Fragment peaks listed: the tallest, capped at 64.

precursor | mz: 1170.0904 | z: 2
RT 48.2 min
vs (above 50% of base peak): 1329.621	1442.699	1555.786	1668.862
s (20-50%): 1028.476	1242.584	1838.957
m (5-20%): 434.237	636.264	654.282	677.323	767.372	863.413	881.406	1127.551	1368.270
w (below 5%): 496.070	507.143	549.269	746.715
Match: NNNGTGLLLLSDVFGFQDSATR [firm, 99%]
PTMs: none; Chemical formula: C101H159N29O35; Monoisotopic mass: 2338.1553 Da; Mass error: +4.7 ppm; Intensity explained: 95%; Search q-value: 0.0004; Observed mass: 2338.166 Da; Stretches of unproven order: N1-T5, G6-L7, G15-F16, S19-R22
Matched peaks: {"y4": 434.237, "y5": 549.269, "y6": 677.323, "y8": 881.406, "y9": 1028.476, "y10": 1127.551, "y11": 1242.584, "y12": 1329.621, "y13": 1442.699, "y14": 1555.786, "y15": 1668.862, "y17": 1838.957, "y8-H2O": 863.413, "b7-NH3": 654.282, "b8-NH3": 767.372}

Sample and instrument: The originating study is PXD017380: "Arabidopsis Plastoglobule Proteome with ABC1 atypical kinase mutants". Source organism: Arabidopsis thaliana. Proteolytic enzyme: trypsin. Data acquired on Q Exactive.